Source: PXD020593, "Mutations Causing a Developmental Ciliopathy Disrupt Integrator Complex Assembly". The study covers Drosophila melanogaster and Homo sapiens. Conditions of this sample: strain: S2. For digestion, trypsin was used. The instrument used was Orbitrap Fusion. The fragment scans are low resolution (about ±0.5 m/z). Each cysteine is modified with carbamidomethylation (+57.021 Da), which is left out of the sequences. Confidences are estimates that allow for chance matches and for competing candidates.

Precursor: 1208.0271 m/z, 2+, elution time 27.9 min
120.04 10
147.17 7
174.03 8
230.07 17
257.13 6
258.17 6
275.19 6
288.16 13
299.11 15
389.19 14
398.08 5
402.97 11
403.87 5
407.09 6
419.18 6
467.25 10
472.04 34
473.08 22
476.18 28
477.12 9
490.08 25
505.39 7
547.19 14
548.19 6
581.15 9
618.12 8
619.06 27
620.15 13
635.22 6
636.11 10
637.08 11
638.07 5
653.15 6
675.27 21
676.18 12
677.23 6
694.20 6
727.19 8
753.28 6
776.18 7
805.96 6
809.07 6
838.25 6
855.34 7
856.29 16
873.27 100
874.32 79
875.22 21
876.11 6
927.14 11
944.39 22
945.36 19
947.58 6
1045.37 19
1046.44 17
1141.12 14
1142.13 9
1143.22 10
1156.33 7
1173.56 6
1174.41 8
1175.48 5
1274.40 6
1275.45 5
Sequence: (+42.01)-MNDSFGDFNATQTAPTGAASNQK (almost certain)
PTMs: acetylation on the N-terminus | Calculated monoisotopic mass: 2414.0445 Da | Share of listed intensity explained: 58% | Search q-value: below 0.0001 | Stretches of unproven order: F8-A10
Assignments: imm(F) = 120.04; y(1) = 147.17; b(1) = 174.03; y(2)-H2O = 257.13; y(2)-NH3 = 258.17; y(2) = 275.19; b(2) = 288.16; y(3) = 389.19; b(3) = 402.97; b(4)-H2O = 472.04; y(4) = 476.18; y(4) isotope = 477.12; b(4) = 490.08; y(5) = 547.19; y(5) isotope = 548.19; y(6) = 618.12; b(5)-H2O = 619.06; b(5) = 637.08; b(5) isotope = 638.07; y(7) = 675.27; b(6) = 694.20; y(8) = 776.18; b(7) = 809.07; y(9)-H2O = 855.34; y(9)-NH3 = 856.29; y(9) = 873.27; y(10) = 944.39; y(11) = 1045.37; b(10) = 1141.12; b(10) isotope = 1142.13; y(12)-NH3 = 1156.33; y(12) = 1173.56; y(13) = 1274.40; y(13) isotope = 1275.45